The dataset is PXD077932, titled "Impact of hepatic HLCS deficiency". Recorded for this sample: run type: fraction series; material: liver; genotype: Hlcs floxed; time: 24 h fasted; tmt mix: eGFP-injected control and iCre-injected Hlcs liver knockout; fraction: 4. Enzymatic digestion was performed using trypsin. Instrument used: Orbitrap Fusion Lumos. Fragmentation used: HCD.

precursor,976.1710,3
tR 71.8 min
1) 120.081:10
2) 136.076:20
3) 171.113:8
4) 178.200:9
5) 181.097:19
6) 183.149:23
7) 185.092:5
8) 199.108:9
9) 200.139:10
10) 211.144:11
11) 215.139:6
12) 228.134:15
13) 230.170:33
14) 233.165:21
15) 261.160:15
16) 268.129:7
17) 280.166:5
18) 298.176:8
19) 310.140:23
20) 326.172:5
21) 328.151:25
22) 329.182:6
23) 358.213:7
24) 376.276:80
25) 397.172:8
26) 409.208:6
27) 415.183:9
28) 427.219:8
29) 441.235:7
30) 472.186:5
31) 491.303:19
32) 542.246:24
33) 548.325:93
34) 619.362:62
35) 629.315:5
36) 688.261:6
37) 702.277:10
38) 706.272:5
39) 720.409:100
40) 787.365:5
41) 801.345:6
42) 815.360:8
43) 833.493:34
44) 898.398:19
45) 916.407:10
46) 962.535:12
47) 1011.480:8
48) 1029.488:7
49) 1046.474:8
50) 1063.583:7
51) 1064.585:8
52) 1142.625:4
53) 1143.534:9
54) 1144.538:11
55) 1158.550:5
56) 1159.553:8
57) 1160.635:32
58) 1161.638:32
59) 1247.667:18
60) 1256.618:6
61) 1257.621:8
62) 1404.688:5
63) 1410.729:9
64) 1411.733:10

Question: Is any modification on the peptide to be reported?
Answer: Yes - carbamidomethylation on C8 and a TMT 6/10/11-plex tag on K24.

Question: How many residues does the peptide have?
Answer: Residues: 24.

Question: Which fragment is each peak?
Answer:
376.276,y1
491.303,y2
548.325,y3
619.362,y4
720.409,y5
833.493,y6
962.535,y7
1063.583,y8
1160.635,y9
1247.667,y10
1410.729,y11
261.160,b2
358.213,b3
1142.625,y9-H2O
1158.550,b10-H2O
233.165,a2
171.113,PT-CO internal
181.097,PT-H2O internal
183.149,PI-CO internal
185.092,SP internal
199.108,PT internal
200.139,LN-CO internal
211.144,PI internal
215.139,LT internal
228.134,LN internal
280.166,PIS-H2O internal
298.176,PIS internal
310.140,PTE-H2O internal
328.151,PTE internal
329.182,TLN internal
415.183,SPTE internal
427.219,PISE internal
441.235,PTEI internal
542.246,PISED internal
702.277,PISEDC[Carbamidomethyl] internal
120.081,imm. F
136.076,imm. Y
230.170,tag ion
1064.585,y8 isotope
1161.638,y9 isotope
1411.733,y11 isotope

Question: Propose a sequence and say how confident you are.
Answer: IFPISEDC[Carbamidomethyl]LTLNIYSPTEITAGDK[TMT6plex], probability 0.99

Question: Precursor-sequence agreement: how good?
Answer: The calculated m/z equals 976.1701; accordingly, the error equals +0.9 ppm.